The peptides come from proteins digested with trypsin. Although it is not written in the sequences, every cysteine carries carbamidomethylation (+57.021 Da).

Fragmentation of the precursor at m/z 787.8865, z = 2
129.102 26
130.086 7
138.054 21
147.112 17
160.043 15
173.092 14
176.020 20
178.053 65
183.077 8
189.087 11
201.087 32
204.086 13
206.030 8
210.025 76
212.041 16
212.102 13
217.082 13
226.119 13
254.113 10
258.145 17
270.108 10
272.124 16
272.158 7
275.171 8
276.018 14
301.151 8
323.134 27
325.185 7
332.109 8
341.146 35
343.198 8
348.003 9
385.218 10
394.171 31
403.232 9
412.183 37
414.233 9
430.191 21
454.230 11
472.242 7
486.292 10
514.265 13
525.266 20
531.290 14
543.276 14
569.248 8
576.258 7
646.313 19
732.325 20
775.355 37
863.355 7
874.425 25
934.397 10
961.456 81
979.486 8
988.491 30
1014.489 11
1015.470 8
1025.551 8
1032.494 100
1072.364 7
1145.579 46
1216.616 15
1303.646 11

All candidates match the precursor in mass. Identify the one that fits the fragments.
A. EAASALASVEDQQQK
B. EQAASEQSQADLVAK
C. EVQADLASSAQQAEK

Which one? A, EAASALASVEDQQQK.

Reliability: very strong, 99%
Fragment assignments:
129.10	y1-H2O
130.09	y1-NH3
147.11	y1
173.09	a2
183.08	b2-H2O
201.09	b2
254.11	b3-H2O
258.15	y2-NH3
272.12	b3
272.16	internal-SAL
275.17	y2
301.15	internal-AASA
341.15	b4-H2O
343.20	internal-ASAL
385.22	y3-H2O
403.23	y3
412.18	b5-H2O
430.19	b5
514.27	y4-NH3
525.27	b6-H2O
531.29	y4
543.28	b6
646.31	y5
775.36	y6
874.43	y7
961.46	y8
1014.49	y9-H2O
1015.47	y9-NH3
1032.49	y9
1145.58	y10
1216.62	y11
1303.65	y12